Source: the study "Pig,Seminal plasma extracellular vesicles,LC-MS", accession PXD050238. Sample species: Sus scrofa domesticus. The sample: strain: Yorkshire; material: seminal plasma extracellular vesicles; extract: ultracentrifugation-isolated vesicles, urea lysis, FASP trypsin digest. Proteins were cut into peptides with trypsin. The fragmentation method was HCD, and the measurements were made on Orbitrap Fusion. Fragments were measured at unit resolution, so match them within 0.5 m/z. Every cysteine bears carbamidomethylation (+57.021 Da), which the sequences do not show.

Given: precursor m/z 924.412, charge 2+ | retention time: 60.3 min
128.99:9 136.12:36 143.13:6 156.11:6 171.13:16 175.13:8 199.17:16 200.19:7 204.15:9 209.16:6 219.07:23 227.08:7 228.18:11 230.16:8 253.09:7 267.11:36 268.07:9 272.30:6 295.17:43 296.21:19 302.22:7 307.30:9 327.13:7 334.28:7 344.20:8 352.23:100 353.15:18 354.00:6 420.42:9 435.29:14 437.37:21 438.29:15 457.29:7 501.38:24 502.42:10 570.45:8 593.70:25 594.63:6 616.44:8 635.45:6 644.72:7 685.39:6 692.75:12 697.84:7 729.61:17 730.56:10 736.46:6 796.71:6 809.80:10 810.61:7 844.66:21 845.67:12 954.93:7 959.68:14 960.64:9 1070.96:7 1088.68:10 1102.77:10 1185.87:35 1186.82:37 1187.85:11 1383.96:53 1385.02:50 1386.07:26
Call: YMGLPTPEDN(+0.98)LDYYR
Probability correct: 0.98
Molecular formula: C83H118N18O28S
Theoretical neutral mass: 1846.8084 Da
Matched intensity: 56%
Bond coverage: 11 of 14
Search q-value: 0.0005
Fragment assignments: 175.13 y1, 267.11 a2, 295.17 b2, 334.28 b3-H2O, 352.23 b3, 353.15 b3 isotope, 437.37 a4, 501.38 y3, 502.42 y3 isotope, 593.70 y9 2+, 616.44 y4, 692.75 y11 2+, 729.61 y5, 730.56 y5 isotope, 844.66 y6, 845.67 y6 isotope, 959.68 y7, 960.64 y7 isotope, 1088.68 y8, 1102.77 b10-NH3, 1185.87 y9, 1383.96 y11, 1385.02 y11 isotope